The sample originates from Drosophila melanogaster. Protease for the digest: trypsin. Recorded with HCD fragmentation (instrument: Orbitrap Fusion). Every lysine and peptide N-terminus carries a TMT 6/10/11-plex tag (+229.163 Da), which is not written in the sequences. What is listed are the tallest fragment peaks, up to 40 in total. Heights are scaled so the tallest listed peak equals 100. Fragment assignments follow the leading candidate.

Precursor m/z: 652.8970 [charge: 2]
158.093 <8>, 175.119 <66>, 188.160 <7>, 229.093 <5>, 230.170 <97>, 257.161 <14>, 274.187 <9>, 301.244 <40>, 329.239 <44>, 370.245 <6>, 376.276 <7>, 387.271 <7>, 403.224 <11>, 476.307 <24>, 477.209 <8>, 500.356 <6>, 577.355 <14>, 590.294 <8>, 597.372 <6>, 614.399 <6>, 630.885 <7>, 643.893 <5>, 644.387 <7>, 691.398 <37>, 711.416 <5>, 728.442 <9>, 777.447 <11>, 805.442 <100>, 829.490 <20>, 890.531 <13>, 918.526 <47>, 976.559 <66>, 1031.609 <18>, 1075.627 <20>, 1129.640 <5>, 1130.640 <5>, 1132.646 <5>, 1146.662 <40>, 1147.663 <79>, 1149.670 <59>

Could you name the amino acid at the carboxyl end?
Arginine, i.e. R.

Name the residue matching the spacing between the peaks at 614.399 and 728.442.
The two peaks differ by 114.043; this matches asparagine (N), residue mass 114.043.

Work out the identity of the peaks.
175.12  y1
274.19  y2
387.27  y3
500.36  y4
614.40  y5
728.44  y6
829.49  y7
976.56  y8
329.24  b1
476.31  b2
577.36  b3
691.40  b4
805.44  b5
918.53  b6
1031.61  b7
158.09  y1-NH3
257.16  y2-NH3
370.25  y3-NH3
597.37  y5-NH3
711.42  y6-NH3
301.24  a1
777.45  a5
890.53  a6
643.89  precursor-H2O++
644.39  precursor-NH3++
229.09  internal-NN
477.21  internal-FTNN
230.17  tag ion

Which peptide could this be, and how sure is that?
#1 VFTNNIIVR (confidence 99%)